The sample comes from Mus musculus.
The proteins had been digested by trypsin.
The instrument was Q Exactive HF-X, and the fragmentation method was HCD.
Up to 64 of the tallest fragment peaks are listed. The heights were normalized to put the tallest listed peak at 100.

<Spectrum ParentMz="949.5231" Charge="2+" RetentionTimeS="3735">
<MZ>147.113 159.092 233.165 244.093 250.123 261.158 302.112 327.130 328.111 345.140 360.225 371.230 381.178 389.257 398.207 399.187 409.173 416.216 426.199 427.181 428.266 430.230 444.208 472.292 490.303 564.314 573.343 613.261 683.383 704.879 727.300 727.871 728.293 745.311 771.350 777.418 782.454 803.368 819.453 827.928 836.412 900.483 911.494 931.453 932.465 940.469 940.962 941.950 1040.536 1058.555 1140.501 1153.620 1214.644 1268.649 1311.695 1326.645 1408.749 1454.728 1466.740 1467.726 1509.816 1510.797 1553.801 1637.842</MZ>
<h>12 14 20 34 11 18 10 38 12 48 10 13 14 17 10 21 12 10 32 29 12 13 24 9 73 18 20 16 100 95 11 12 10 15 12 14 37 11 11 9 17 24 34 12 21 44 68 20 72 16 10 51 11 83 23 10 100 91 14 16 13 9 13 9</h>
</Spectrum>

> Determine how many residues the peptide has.
18 residues.

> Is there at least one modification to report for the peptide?
No, none.

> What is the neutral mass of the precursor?
In daltons, 1897.032, from (m/z − 1.00728) × 2.

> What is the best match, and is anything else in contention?
FIKTPPGVSAPTEPLLCK
Match confidence: near certain

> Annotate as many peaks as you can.
147.113: y1; 233.165: a2; 250.123: y2; 261.158: b2; 389.257: b3; 399.187: int. APTE; 472.292: b4-H2O; 490.303: b4; 573.343: y5; 704.879: y14(2+); 819.453: y16(2+); 900.483: y8; 1040.536: y10-H2O; 1058.555: y10; 1214.644: y12; 1311.695: y13; 1408.749: y14

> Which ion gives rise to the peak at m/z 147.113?
m/z 147.113 is assigned as y1, that is, the last residue (K), charge 1+.

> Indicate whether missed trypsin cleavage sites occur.
Yes, 1; the enzyme did not cut after K3.

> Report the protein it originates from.
RNA-binding motif, single-stranded-interacting protein 1 (Rbms1, Q91W59), residues 205 to 222.